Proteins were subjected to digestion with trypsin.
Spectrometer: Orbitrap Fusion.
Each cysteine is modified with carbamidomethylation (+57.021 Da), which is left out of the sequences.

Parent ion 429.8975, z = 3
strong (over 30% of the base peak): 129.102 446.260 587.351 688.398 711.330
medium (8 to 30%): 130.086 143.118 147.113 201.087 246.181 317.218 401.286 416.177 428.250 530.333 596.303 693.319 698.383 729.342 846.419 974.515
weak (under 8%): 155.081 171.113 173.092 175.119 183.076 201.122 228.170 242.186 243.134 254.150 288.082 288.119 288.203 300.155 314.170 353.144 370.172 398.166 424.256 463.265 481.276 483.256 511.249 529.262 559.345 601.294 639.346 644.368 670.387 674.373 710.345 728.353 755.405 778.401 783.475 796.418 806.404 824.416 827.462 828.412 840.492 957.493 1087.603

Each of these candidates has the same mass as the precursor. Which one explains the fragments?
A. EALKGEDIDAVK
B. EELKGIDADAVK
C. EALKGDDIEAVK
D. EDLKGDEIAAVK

C, sequence EALKGDDIEAVK. Matched b and y ions: 8 for A, 4 for B, 12 for C and 3 for D.

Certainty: firm, 99%
Marked peaks: 711.33: b7-H2O+, 446.26: y4+, 129.10: y1-H2O+, 428.25: y4-H2O+, 147.11: y1+, 596.30: b6-H2O+, 143.12: int AV-CO, 317.22: y3+, 846.42: y8+, 416.18: int KGDD, 246.18: y2+, 974.52: y9+, 130.09: y1-NH3+, 201.09: b2+, 729.34: b7+, 559.35: y5+, 481.28: b5-H2O+, 173.09: a2+, 171.11: int AV, 242.19: int LK, 824.42: b8-H2O+, 183.08: b2-H2O+, 957.49: y9-NH3+, 828.41: y8-H2O+, 674.37: y6+, 424.26: b4-H2O+, 288.08: int GDD, 1087.60: y10+, 314.17: b3+, 300.16: int EAV, 228.17: y2-H2O+, 243.13: int IE